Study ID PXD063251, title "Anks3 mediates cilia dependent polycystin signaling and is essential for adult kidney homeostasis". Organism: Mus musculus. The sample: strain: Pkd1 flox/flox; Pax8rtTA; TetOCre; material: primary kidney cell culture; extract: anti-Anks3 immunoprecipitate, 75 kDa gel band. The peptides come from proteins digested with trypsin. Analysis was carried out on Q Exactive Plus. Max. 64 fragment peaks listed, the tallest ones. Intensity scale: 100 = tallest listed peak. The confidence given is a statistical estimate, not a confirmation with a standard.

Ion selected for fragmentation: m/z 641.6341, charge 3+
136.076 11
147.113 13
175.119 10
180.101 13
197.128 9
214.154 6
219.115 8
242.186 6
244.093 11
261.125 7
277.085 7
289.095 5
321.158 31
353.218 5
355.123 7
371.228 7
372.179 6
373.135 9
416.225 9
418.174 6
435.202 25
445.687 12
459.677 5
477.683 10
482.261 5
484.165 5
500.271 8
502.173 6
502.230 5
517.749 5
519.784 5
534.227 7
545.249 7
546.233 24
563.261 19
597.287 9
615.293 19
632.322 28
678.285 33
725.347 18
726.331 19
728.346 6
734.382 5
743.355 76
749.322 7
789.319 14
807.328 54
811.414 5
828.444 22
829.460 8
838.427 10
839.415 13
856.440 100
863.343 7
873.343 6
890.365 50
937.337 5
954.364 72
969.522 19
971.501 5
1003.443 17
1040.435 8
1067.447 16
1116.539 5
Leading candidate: KLEEDQIIM(+15.99)EDQNC(+71.04)K (fairly confident)
PTMs: oxidation on M9 and propionamide on C14
Chemical formula: C78H131N21O31S2
Calculated monoisotopic mass: 1921.8761 Da
Error: +2.3 ppm
Share of listed intensity explained: 82%
Bonds covered: 13 of 14
Taxon: Mus musculus
Observed mass: 1921.880 Da
Residues whose order the peaks leave open: K1-L2
Peak annotations:
ion	m/z
b7	856.440
b6	743.355
y7	954.364
y6	807.328
y7-CH4SO	890.365
y5	678.285
y2	321.158
y3	435.202
y4-NH3	546.233
a7	828.444
b8	969.522
b5	615.293
b6-NH3	726.331
y4	563.261
b6-H2O	725.347
y8-CH4SO	1003.443
y8	1067.447
y6-H2O	789.319
b7-NH3	839.415
y1	147.113
y7-CH4SO²⁺	445.687
int. DQ	244.093
b7-H2O	838.427
y7²⁺	477.683
int. EDQ	373.135
b5-H2O	597.287
b4	500.271
int. M(+15.99)E	277.085
y8²⁺	534.227
b3	371.228
y4-H2O	545.249
int. IM(+15.99)	261.125
int. EDQ-H2O	355.123
b2	242.186
y3-NH3	418.174
b6²⁺	372.179
b4-H2O	482.261
y8-CH4SO²⁺	502.230
b3-H2O	353.218
int. NC(+71.04)	289.095
y9-CH4SO	1116.539
y7-NH3	937.337